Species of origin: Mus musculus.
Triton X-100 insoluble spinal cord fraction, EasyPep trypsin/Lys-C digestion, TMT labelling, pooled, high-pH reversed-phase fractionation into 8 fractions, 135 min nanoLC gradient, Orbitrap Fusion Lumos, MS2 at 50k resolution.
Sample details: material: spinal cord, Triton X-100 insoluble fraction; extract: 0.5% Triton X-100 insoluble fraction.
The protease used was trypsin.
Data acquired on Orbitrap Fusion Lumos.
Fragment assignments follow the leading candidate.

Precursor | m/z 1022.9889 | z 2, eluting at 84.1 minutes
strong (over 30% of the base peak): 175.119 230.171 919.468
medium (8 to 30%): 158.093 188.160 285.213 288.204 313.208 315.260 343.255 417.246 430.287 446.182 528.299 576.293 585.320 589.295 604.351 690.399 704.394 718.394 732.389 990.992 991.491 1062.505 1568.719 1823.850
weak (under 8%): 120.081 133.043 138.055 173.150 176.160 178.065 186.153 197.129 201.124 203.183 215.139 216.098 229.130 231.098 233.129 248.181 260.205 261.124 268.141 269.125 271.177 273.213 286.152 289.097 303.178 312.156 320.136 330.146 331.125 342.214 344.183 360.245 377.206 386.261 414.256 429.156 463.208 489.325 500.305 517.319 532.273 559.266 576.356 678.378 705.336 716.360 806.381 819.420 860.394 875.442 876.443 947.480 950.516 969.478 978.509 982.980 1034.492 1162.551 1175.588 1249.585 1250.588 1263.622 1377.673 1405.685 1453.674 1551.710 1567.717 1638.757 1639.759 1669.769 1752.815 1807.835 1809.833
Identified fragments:
- 175.119: y1 +R
- 303.178: y2 +Q
- 463.208: y3 +C(+57.02)
- 576.293: y4 +I
- 705.336: y5 +E
- 806.381: y6 +T
- 919.468: y7 +L
- 1034.492: y8 +D
- 1162.551: y10 +GA
- 1249.585: y11 +S
- 1453.674: y13 +GF
- 1567.717: y14 +N
- 377.206: b1 +(+229.16)-M(+15.99)
- 158.093: y1-NH3
- 286.152: y2-NH3
- 446.182: y3-NH3
- 559.266: y4-NH3
- 414.256: b2-CH4SO
- 528.299: b3-CH4SO
- 585.320: b4-CH4SO
- 732.389: b5-CH4SO
- 819.420: b6-CH4SO
- 876.443: b7-CH4SO
- 947.480: b8-CH4SO
- 1062.505: b9-CH4SO
- 1175.588: b10-CH4SO
- 1405.685: b12-CH4SO
- 990.992: precursor-CH4SO++
- 216.098: internal-SGA
- 331.125: internal-SGAD
- 344.183: internal-LTE
- 120.081: F immonium
- 133.043: C(cam) immonium
- 230.171: tag ion
- 991.491: precursor-CH4SO++ 13C
- 1250.588: y11 13C
- 1568.719: y14 13C
Leading candidate: (+229.16)-M(+15.99)TNGFSGADLTEIC(+57.02)QR - almost certain
Molecular formula: C81[13C]4H138N23[15N]O30S2; Calculated mass: 2043.9557 Da; Mass error: +3.7 ppm; Explained intensity: 50%; Bond coverage: 13 of 15; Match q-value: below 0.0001; Observed mass: 2043.963 Da